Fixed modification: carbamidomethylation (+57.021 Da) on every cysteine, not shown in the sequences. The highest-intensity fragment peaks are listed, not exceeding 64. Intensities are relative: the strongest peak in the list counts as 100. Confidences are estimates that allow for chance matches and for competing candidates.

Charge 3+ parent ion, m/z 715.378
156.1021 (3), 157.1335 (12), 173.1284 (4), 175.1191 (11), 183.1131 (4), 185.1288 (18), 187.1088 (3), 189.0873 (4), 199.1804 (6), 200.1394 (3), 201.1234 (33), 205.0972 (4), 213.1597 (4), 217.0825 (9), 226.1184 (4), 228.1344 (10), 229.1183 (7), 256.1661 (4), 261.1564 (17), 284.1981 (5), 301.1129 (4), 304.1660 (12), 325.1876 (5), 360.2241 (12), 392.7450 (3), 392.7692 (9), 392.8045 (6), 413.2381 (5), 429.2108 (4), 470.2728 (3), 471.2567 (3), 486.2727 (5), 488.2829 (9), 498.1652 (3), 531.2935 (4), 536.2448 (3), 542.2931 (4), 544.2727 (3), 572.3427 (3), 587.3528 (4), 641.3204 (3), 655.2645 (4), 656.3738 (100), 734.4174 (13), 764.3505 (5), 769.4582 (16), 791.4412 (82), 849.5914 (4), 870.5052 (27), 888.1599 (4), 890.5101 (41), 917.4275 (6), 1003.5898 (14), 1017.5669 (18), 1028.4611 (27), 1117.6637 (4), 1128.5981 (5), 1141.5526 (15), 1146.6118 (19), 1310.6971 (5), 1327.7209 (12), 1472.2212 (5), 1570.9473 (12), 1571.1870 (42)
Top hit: AAISAQGEDGQLLVGFVQVNK
Posterior probability: 90%
Other candidates: none
Mods: none | Molecular formula: C94H154N26O31 | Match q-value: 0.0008 | From protein: Mucin-5AC-like (G4VSD6) | Protein positions: 155-175 | Species: Schistosoma mansoni | Order not shown by the fragments: A1-I3, S4-Q6, G7-Q11, N20-K21
What each peak is: [(791.44, "y7"), (890.51, "y8"), (1028.46, "b11"), (261.16, "y2"), (1141.55, "b12"), (1003.59, "y9"), (734.42, "y6"), (304.17, "int VGF"), (360.22, "y3"), (488.28, "y4"), (325.19, "b4-H2O"), (256.17, "b3"), (587.35, "y5"), (301.11, "int DGQ"), (542.29, "b6"), (471.26, "y4-NH3"), (470.27, "y4-H2O")]

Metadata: The sample under study is from Schistosoma mansoni. Sample details: material: esophageal fragment; time: adult, 45 days after mouse infection. For digestion, trypsin was used.